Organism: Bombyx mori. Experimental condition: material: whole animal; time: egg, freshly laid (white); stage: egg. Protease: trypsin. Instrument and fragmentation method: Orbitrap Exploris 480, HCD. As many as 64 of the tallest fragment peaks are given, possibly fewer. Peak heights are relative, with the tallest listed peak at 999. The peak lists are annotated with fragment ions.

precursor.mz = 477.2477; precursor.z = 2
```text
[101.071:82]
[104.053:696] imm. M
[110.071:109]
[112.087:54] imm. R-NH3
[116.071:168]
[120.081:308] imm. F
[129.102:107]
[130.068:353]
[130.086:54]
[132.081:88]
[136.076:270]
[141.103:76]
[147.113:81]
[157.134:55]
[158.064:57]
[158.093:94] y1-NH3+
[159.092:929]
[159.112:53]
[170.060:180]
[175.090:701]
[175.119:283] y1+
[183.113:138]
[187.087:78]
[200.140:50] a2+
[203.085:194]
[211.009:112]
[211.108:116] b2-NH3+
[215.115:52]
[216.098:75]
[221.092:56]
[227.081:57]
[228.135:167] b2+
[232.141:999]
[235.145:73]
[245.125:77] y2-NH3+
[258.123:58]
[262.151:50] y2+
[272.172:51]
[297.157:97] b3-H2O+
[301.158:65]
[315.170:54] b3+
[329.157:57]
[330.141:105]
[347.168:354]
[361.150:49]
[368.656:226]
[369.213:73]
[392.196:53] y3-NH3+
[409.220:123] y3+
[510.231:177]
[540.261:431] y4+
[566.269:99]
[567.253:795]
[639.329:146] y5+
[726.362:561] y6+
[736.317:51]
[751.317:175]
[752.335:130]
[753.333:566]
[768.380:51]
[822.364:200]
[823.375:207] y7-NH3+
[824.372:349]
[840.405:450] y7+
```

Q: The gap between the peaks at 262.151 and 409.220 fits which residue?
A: The gap is 147.069, which matches phenylalanine (F), residue mass 147.068.

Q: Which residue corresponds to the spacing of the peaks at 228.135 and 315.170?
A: Delta = 87.035; match: serine (S) (residue mass 87.032).

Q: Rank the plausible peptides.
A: INSVMFSR [0.99]

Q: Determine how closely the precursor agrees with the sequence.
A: By calculation the m/z is 477.2473, which means an error of +0.8 ppm.

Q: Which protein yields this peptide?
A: Uncharacterized protein (A0A8R1WG48), residues 282 to 289.